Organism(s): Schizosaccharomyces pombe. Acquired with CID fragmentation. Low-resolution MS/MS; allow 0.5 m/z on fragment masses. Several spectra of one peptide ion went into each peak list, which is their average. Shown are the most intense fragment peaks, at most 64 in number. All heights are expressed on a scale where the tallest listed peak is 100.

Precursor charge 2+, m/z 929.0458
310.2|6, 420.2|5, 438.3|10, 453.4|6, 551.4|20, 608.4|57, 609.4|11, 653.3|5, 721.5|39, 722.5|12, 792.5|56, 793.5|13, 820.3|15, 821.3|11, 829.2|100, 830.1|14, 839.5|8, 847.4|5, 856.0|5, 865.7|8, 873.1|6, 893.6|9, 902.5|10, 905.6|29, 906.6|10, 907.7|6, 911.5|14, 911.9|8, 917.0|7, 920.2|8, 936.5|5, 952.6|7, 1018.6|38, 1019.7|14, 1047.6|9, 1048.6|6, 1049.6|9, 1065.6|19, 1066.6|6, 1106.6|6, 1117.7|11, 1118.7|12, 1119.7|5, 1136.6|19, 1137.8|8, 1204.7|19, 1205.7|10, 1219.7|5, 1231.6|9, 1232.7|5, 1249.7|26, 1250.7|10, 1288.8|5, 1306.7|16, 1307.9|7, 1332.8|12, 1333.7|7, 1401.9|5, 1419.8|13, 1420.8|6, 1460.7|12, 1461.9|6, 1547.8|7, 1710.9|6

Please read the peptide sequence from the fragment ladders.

Precursor m/z 929.0458 at 2+ works out to 1856.077 Da neutral mass.

The y-ion series, read from the C-terminus, with a start of 19.018 (water plus a proton):
y2 310.2: +291.2 = tentatively K/Q + Y, order unknown
y3 438.3: +128.1 = K/Q
y4 551.4: +113.1 = L/I
y5 608.4: +57.0 = G
y6 721.5: +113.1 = L/I
y7 792.5: +71.0 = A
y8 905.6: +113.1 = L/I
y9 1018.6: +113.0 = L/I
y10 1117.7: +99.1 = V
y11 1204.7: +87.0 = S
y12 1332.8: +128.1 = K/Q
y13 1460.7: +127.9 = K/Q
MH+ - last y ion: 396.4 = a gap, not read here

From a start of one proton (1.007), the b ions read from the N-terminal end:
b ion 653.3: +652.3 = a gap, not read here
b ion 839.5: +186.2 = tentatively W, or A + D, or E + G, or S + V, order unknown
b ion 952.6: +113.1 = L/I
b ion 1065.6: +113.0 = L/I
b ion 1136.6: +71.0 = A
b ion 1249.7: +113.1 = L/I
b ion 1306.7: +57.0 = G
b ion 1419.8: +113.1 = L/I
b ion 1547.8: +128.0 = K/Q
b ion 1710.9: +163.1 = Y
Final b -> MH+ less water: 128.2 = K/Q

Partial sequence: [396.4](K/Q)(K/Q)SVLLALGL(K/Q)Y(K/Q). L stands for leucine or isoleucine, which have the same mass.

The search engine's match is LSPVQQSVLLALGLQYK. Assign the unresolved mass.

396.4: LSPV, 396.237 by calculation
Calculated mass 1856.077 Da; observed 1856.077 Da.

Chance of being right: 0.99
Annotated peaks: y_2 310.2, y_3-H2O 420.2, y_3 438.3, y_8(2+) 453.4, y_4 551.4, y_5 608.4, y_5 13C 609.4, b_6 653.3, y_6 721.5, y_6 13C 722.5, y_7 792.5, y_7 13C 793.5, y_15(2+) 829.2, b_8 839.5, y_8 905.6, y_8 13C 906.6, p-H2O(2+) 920.2, b_9 952.6, y_9 1018.6, y_9 13C 1019.7, b_10-H2O 1047.6, b_10 1065.6, b_10 13C 1066.6, y_10 1117.7, b_11-H2O 1118.7, b_11 1136.6, y_11 1204.7, y_11 13C 1205.7, b_12 1249.7, b_12 13C 1250.7, b_13-H2O 1288.8, b_13 1306.7, y_12 1332.8, y_12 13C 1333.7, b_14-H2O 1401.9, b_14 1419.8, b_14 13C 1420.8, y_13 1460.7, b_15 1547.8, b_16 1710.9